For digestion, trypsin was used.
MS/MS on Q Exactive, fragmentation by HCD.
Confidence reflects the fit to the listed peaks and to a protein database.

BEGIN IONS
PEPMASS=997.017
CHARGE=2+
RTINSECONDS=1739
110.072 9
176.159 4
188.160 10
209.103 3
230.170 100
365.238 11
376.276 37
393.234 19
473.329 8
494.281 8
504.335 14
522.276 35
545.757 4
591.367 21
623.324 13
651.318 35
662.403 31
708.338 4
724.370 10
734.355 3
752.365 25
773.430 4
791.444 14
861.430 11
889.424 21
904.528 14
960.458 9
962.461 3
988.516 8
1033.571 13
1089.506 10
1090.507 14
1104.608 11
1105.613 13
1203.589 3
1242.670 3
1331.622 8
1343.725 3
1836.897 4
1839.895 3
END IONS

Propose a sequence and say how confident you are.
- [TMT6plex]-YEETHAELEASQK[TMT6plex] (secure)

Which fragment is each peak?
376.276 → y1
504.335 → y2
591.367 → y3
662.403 → y4
791.444 → y5
904.528 → y6
1033.571 → y7
1104.608 → y8
393.234 → b1
522.276 → b2
651.318 → b3
752.365 → b4
889.424 → b5
960.458 → b6
1089.506 → b7
1331.622 → b9
773.430 → y5-H2O
734.355 → b4-H2O
365.238 → a1
494.281 → a2
623.324 → a3
724.370 → a4
861.430 → a5
209.103 → HA internal
110.072 → immonium H
230.170 → whole tag
1090.507 → b7 isotope
1105.613 → y8 isotope

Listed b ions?
b1, b2, b3, b4, b5, b6, b7 and b9.

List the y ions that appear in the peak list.
y1, y2, y3, y4, y5, y6, y7 and y8.